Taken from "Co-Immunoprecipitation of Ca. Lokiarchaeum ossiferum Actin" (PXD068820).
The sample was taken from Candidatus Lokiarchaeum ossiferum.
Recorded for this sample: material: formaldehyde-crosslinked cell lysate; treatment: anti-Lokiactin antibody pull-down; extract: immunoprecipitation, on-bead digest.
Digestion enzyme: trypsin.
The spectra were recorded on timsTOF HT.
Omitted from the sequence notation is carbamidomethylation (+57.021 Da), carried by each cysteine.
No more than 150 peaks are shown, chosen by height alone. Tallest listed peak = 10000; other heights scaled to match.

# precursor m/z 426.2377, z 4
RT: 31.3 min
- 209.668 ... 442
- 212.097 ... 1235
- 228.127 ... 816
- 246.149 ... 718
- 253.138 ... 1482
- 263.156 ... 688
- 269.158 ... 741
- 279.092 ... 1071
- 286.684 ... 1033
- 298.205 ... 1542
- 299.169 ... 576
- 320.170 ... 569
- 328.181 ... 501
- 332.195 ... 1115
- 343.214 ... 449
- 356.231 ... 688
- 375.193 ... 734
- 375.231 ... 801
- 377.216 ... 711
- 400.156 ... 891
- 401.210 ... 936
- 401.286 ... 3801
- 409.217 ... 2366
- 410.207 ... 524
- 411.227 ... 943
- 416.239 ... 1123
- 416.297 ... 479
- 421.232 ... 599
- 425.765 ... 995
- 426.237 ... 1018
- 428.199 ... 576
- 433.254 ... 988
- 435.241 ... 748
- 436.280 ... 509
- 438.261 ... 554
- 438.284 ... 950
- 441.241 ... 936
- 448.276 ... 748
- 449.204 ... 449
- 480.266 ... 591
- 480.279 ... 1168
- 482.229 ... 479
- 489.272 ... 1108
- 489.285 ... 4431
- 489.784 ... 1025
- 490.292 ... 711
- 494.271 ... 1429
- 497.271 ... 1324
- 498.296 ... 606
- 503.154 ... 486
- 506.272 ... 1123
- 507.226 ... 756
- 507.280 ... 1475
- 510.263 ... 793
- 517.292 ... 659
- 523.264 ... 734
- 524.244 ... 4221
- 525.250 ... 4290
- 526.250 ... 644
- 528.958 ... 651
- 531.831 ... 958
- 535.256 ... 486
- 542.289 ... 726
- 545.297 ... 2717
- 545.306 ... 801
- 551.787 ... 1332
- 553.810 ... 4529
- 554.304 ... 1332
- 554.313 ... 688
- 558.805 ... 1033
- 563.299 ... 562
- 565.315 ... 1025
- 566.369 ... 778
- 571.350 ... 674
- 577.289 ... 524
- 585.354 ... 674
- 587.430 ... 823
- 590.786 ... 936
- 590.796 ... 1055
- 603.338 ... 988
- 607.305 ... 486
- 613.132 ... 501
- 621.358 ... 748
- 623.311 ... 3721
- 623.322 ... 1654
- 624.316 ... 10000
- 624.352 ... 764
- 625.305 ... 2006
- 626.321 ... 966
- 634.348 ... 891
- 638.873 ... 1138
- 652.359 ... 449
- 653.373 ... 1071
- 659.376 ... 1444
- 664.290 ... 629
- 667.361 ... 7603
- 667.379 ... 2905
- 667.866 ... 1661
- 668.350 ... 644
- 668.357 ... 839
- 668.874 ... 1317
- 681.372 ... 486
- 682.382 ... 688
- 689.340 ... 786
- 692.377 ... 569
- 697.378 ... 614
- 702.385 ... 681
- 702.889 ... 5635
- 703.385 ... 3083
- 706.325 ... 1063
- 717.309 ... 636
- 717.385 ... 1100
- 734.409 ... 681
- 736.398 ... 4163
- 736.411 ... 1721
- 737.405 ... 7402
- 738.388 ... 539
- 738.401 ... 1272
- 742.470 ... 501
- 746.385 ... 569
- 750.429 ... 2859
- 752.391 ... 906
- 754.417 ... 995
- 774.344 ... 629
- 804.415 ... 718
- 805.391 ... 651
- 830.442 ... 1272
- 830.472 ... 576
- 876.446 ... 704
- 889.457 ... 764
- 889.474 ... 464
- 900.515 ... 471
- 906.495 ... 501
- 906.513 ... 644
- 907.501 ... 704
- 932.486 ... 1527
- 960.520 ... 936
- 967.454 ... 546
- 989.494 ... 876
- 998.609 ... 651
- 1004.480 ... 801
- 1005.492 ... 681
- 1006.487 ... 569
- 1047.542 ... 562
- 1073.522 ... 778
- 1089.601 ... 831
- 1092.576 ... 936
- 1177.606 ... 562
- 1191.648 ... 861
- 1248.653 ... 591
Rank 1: VTPAGAVEARPHDLIR
P(correct): 99%
Molecular formula: C74H124N24O22
Share of listed intensity explained: 22%
Source protein: Inosine-5'-monophosphate dehydrogenase (NEF87_001438, A0ABY6HPA0)
Location: 494-509
Protein's organism: Candidatus Lokiarchaeum
Measured neutral mass: 1700.922 Da
Residues whose order the peaks leave open: V1-P3, G5-A6, H12-D13, L14-R16
Marked peaks:
m/z 401.286: y3
m/z 653.373: y5
m/z 750.429: y6
m/z 906.513: y7
m/z 489.285: y8 2+
m/z 553.810: y9 2+
m/z 603.338: y10 2+
m/z 667.379: y12 2+
m/z 702.889: y13 2+
m/z 497.271: b6
m/z 498.296: y4-H2O
m/z 960.520: y8-NH3
m/z 480.279: y8-H2O 2+
m/z 1089.601: y9-NH3
m/z 545.297: y9-NH3 2+
m/z 426.237: precursor 4+
m/z 299.169: internal AGAV
m/z 489.784: y8 2+ 13C
m/z 554.313: y9 2+ 13C
m/z 703.385: y13 2+ 13C